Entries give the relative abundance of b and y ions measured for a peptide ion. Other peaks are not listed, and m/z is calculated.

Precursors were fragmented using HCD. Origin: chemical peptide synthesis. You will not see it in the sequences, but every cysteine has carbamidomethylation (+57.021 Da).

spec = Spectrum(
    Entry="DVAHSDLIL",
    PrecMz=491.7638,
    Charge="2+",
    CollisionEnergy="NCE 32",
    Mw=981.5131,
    mass=[132.102,215.103,245.186,313.132,423.199,510.231,625.258,738.342,851.426],
    RelativeIntensity=[43,2,6,2,16,8,76,100,14],
    label=["y(1)","b(2)","y(2)","b(6)++","b(4)","b(5)","b(6)","b(7)","b(8)"]
)

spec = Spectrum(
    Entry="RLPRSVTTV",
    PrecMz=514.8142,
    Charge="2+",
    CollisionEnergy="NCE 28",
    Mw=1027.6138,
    mass=[118.086,219.134,262.177,270.192,305.693,320.182,355.227,405.751,456.275,523.346,759.436,872.520],
    RelativeIntensity=[20,73,34,25,34,22,20,34,100,15,94,73],
    label=["y(1)","y(2)","b(4)++","b(2)","b(5)++","y(3)","b(6)++","b(7)++","b(8)++","b(4)","y(7)","y(8)"]
)

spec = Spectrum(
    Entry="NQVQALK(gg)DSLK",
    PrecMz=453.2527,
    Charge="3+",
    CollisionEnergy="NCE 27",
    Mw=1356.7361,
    mass=[147.113,243.109,260.197,342.177,347.229,352.701,409.243,444.761,462.256,470.236,508.790,541.273,558.325,606.323,622.354,704.394,817.478,888.515,1016.573],
    RelativeIntensity=[38,65,10,25,25,16,33,31,76,9,36,36,33,6,35,100,37,70,6],
    label=["y(1)","b(2)","y(2)","b(3)","y(3)","y(5)++","y(6)++","y(7)++","y(4)","b(4)","y(8)++","b(5)","y(9)++","b(10)++","y(10)++","y(5)","y(6)","y(7)","y(8)"]
)

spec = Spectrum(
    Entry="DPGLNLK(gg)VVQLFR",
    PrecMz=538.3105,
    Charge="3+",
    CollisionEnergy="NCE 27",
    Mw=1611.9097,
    mass=[175.119,213.087,270.108,282.169,322.187,331.703,381.237,383.193,426.732,435.271,476.267,497.235,502.306,525.801,558.848,563.330,589.830,610.320,615.870,646.372,662.398,672.411,700.922,749.449,761.467,852.457,951.526,1003.605,1050.594],
    RelativeIntensity=[7,11,16,3,15,14,3,11,15,39,12,11,14,6,12,100,4,29,14,2,82,7,17,3,56,20,20,6,2],
    label=["y(1)","b(2)","b(3)","y(4)++","y(2)","y(5)++","y(6)++","b(4)","b(7)++","y(3)","b(8)++","b(5)","y(7)++","b(9)++","y(8)++","y(4)","b(10)++","b(6)","y(9)++","b(11)++","y(5)","y(10)++","y(11)++","y(12)++","y(6)","b(7)","b(8)","y(7)","b(9)"]
)

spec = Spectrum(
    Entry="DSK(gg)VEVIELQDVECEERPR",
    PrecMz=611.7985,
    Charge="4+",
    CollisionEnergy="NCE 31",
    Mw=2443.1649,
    mass=[175.119,203.066,272.172,279.161,337.161,386.695,423.698,428.273,443.237,445.204,477.561,488.219,507.759,537.753,544.273,557.315,558.270,564.301,595.267,659.296,673.315,715.838,772.384,780.360,836.902,846.389,885.468,886.436,950.957,1014.510],
    RelativeIntensity=[4,2,6,2,3,3,8,5,1,7,4,12,3,33,8,2,2,2,65,96,16,89,44,100,26,4,10,12,3,13],
    label=["y(1)","b(2)","y(2)","y(4)++","b(5)++","b(6)++","y(6)++","y(3)","b(7)++","b(3)","y(11)+++","y(7)++","b(8)++","y(8)++","b(4)","y(4)","y(13)+++","b(9)++","y(9)++","y(10)++","b(5)","y(11)++","b(6)","y(12)++","y(13)++","y(6)","b(7)","y(14)++","y(15)++","b(8)"]
)